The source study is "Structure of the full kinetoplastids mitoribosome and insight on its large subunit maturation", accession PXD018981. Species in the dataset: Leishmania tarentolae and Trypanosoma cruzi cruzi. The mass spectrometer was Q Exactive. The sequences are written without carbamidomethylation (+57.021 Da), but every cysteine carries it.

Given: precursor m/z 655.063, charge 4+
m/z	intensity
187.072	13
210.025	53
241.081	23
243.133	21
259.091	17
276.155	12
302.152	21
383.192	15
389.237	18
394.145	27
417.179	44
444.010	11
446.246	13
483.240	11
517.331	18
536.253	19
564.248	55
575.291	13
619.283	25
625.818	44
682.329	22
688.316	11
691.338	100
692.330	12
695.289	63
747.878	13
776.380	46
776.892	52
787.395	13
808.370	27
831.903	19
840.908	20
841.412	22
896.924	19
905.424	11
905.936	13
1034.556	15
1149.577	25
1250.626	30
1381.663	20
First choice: MK(+42.01)DFMLEEGIMTDEEMKKLEK
Certainty: leaning, 75%
Close rivals: (+42.01)-MKDFMLEEGIMTDEEMKKLEK [doubtful, 25%]
These differ only in where the modification sits.
Neutral mass: 2616.223 Da
Matched peaks, assuming the first:
m/z 187.072: int. EG
m/z 241.081: int. EE-H2O
m/z 243.133: int. LE
m/z 259.091: int. EE
m/z 276.155: y_2
m/z 302.152: b_2
m/z 389.237: y_3
m/z 394.145: int. DFM
m/z 417.179: b_3
m/z 517.331: y_4
m/z 536.253: a_4
m/z 564.248: b_4
m/z 575.291: y_9 2+
m/z 625.818: y_10 2+
m/z 682.329: y_11-H2O 2+
m/z 691.338: y_11 2+
m/z 695.289: b_5
m/z 747.878: y_12 2+
m/z 776.380: y_13 2+
m/z 776.892: y_13 2+ iso1
m/z 808.370: b_6
m/z 831.903: y_14-H2O 2+
m/z 840.908: y_14 2+
m/z 841.412: y_14 2+ iso1
m/z 896.924: y_15-NH3 2+
m/z 905.424: y_15 2+
m/z 905.936: y_15 2+ iso1
m/z 1034.556: y_8
m/z 1149.577: y_9
m/z 1250.626: y_10
m/z 1381.663: y_11